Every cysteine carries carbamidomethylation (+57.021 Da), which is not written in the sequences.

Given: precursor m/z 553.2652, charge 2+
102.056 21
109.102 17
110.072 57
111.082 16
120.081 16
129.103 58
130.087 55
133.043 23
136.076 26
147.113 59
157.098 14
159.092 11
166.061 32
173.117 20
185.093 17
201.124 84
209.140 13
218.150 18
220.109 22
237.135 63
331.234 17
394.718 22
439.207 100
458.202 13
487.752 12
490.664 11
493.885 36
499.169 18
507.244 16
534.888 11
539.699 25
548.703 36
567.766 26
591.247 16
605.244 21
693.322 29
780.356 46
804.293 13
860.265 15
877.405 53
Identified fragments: 439.21 = y(8)^2; 201.12 = a(2); 147.11 = y(1); 129.10 = y(1)-18; 130.09 = y(1)-17; 877.41 = y(8); 780.36 = y(7); 693.32 = y(6); 102.06 = immonium E; 507.24 = y(5); 458.20 = int PSWS; 159.09 = immonium W
Proposed peptides:
#1 DIPSWSSGEK (confident)
Molecular formula: C48H72N12O18
Theoretical neutral mass: 1104.5088 Da
Share of listed intensity explained: 46%
Neutral mass: 1104.516 Da
Residues whose order the peaks leave open: D1-I2, S6-E9

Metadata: The sample material stems from Homo sapiens. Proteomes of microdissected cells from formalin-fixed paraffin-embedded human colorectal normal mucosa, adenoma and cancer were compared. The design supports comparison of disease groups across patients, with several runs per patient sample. Conditions of this sample: material: colorectal tissue, microdissected cells (FFPE); clinical group: adenoma. Protease: trypsin. Peptides were fragmented with HCD.